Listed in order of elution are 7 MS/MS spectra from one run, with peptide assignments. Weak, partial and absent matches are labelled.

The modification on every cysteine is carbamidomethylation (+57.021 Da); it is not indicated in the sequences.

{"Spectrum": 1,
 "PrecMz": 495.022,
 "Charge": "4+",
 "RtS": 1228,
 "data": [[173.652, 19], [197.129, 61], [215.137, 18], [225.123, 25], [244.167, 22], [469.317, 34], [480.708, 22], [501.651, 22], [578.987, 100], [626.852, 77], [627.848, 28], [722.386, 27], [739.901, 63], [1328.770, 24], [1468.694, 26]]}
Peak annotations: a2 215.137, b2-H2O 225.123, y2 244.167, y4 469.317, y16+++ 578.987, y11++ 626.852, y13++ 739.901
Candidate sequences:
* ELGAKPEPQSDDKLPKPK | 0.90
Mods: none; Calculated mass: 1976.0579 Da; Bond coverage: 5 of 17; Organism: Ferrimicrobium acidiphilum

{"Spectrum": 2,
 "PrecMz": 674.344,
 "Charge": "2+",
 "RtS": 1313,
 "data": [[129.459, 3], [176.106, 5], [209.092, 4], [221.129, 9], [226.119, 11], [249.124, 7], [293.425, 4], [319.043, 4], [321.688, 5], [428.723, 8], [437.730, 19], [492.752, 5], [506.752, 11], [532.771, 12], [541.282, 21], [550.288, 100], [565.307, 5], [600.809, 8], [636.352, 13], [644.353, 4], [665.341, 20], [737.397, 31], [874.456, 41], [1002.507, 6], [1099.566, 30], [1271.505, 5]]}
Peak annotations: a2 221.129, internal PQ 226.119, b2 249.124, y8-H2O++ 428.723, y8++ 437.730, y9-H2O++ 492.752, y10-H2O++ 541.282, y10++ 550.288, y5 565.307, y11++ 600.809, y6 636.352, prec-H2O++ 665.341, y7 737.397, y8 874.456, y9 1002.507, y10 1099.566
Candidate sequences:
* FTPQHTASFVGR | 0.99
Mods: none; Calculated mass: 1346.6731 Da; Bond coverage: 7 of 11; Organism: Ferrimicrobium acidiphilum

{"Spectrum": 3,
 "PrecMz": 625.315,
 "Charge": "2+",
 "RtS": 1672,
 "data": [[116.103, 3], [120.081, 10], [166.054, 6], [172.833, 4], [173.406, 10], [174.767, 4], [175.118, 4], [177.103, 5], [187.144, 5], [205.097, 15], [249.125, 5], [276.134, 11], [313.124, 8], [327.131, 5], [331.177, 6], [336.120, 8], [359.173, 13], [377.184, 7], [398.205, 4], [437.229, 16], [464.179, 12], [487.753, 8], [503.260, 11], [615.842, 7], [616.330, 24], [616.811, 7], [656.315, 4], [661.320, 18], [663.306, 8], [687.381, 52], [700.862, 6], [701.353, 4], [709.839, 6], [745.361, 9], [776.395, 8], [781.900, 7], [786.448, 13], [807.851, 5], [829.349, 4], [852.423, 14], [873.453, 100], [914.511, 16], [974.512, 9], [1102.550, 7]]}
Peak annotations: immonium F 120.081, a2 177.103, b2 205.097, b3 276.134, b4-H2O 359.173, b4 377.184, y8++ 437.229, y9++ 487.753, prec-NH3++ 616.811, y6 663.306, y7 776.395, y8 873.453, y9 974.512, y11 1102.550
Candidate sequences:
* FGATPIQ[+0.9840]NMAAK | 0.55
* FGATPIQN[+0.9840]MAAK | 0.40
Positional isomers that this scan does not fully resolve.
Organism: Ferrimicrobium acidiphilum

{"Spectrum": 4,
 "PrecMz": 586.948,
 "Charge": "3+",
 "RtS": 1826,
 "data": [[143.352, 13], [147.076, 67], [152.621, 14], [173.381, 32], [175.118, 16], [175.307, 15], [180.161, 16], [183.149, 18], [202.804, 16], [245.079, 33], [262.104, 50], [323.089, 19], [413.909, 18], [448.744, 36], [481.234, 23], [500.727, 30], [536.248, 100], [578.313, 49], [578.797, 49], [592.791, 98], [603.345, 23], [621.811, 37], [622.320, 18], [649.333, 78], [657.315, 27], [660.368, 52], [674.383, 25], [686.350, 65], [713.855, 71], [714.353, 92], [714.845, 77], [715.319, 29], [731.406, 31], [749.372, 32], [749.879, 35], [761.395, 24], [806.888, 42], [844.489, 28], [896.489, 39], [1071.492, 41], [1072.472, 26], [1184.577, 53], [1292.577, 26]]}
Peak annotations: y1 147.076, y2-NH3 245.079, y2 262.104, b9++ 536.248, b10++ 592.791, b11++ 649.333, b12++ 713.855, b12++ 13C 714.353, b13++ 749.372, b13++ 13C 749.879, b14++ 806.888, b9 1071.492, b10 1184.577
Candidate sequences:
* IAHDTDRDFILEADQ | 0.90
Mods: none; Calculated mass: 1757.8220 Da; Bond coverage: 6 of 14; Organism: Ferrimicrobium acidiphilum

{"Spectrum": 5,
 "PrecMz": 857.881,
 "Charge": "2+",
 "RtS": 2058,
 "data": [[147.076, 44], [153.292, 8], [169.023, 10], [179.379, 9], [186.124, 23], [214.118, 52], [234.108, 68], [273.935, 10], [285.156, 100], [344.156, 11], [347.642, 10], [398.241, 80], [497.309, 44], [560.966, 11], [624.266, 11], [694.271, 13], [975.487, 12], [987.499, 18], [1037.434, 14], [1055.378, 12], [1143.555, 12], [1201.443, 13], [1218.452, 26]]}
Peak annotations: y1 147.076, a2 186.124, b2 214.118, y2 234.108, b3 285.156, y3-H2O 344.156, b4 398.241, b5 497.309, y5 624.266, y10 1218.452
Candidate sequences:
* NVAIVYDSNDFDQSQ | 0.99
Mods: none; Calculated mass: 1713.7482 Da; Bond coverage: 7 of 14; Organism: Ferrimicrobium acidiphilum

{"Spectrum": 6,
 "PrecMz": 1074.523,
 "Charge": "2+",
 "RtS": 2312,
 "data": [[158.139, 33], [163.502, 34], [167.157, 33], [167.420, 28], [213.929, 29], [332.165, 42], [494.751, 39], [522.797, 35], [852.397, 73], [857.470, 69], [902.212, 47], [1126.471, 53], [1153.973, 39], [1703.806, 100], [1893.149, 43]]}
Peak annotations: b3 332.165, y16++ 852.397, y8 857.470, y16 1703.806
Candidate sequences:
* SIMLPEGTEMAMPGDNITIK | 0.60
* other | 0.40

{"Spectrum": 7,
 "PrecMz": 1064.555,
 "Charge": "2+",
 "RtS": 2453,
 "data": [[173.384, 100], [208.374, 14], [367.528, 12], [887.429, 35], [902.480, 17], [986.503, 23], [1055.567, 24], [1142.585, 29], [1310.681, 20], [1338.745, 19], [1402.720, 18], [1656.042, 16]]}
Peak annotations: y9 887.429, y10 986.503, prec-H2O++ 1055.567, y12 1142.585, b13 1338.745, y14 1402.720
Candidate sequences:
* IAGDLQQIFGVVPNGAEGSQK | 0.90
Mods: none; Calculated mass: 2127.0960 Da; Bond coverage: 5 of 20; Organism: Ferrimicrobium acidiphilum

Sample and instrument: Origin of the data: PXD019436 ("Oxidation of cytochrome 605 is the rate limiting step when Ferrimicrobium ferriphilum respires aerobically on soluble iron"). Organism of origin: Ferrimicrobium acidiphilum DSM 19497. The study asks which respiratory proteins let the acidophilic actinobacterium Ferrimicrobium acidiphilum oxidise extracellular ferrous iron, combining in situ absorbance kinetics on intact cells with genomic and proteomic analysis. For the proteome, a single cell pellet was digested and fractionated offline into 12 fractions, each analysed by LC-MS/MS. Experimental condition: strain: DSM 19497; material: cells. Proteins were cut into peptides with trypsin. How were the spectra acquired? On Orbitrap Fusion, using HCD.